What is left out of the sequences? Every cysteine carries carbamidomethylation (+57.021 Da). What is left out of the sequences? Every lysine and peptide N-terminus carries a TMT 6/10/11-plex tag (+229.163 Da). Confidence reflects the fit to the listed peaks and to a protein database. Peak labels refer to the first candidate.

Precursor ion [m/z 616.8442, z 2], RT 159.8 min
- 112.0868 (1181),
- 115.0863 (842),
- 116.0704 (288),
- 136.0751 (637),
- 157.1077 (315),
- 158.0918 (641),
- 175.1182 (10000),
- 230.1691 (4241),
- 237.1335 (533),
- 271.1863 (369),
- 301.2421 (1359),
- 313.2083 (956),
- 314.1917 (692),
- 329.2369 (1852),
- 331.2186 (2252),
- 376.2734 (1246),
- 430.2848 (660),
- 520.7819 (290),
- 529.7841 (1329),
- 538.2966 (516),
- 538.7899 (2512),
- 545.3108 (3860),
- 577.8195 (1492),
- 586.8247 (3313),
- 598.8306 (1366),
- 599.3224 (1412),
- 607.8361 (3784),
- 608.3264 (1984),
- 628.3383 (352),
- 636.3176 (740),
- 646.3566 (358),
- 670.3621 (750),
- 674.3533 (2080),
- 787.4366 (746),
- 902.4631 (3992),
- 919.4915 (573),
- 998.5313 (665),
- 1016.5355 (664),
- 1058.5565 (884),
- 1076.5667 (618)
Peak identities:
immonium R-17: 112.0868
y1-18: 157.1077
y1-17: 158.0918
y1: 175.1182
tag ion: 230.1691
a1: 301.2421
y2-18: 313.2083
y2-17: 314.1917
b1: 329.2369
y2: 331.2186
b2: 430.2848
b7-18^2+: 520.7819
b7^2+: 529.7841
b3: 545.3108
parent-18^2+: 607.8361
parent-17^2+: 608.3264
a4: 646.3566
y5-18: 670.3621
b4: 674.3533
b5: 787.4366
b6: 902.4631
b7: 1058.5565
Assignment: VTDELDRR
Assignment confidence: 0.99
Modified residues: only the fixed ones
Calculated mass: 1231.6724 Da
Precursor error: +1.2 ppm
Backbone bonds with an ion: 7 of 7
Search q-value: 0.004
Protein: Dynein-1-beta heavy chain, flagellar inner arm I1 complex (DHC10, Q9MBF8)
Position in protein: 4135-4142
Protein's organism: Chlamydomonas reinhardtii
Observed mass: 1231.674 Da
Stretches of unproven order: none

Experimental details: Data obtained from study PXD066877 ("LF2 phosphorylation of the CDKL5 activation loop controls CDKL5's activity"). Organism: Chlamydomonas reinhardtii. Sample details: method: TMT 6-plex, Q Exactive Plus. Digestion was done with trypsin. Tandem mass spectra were obtained by HCD.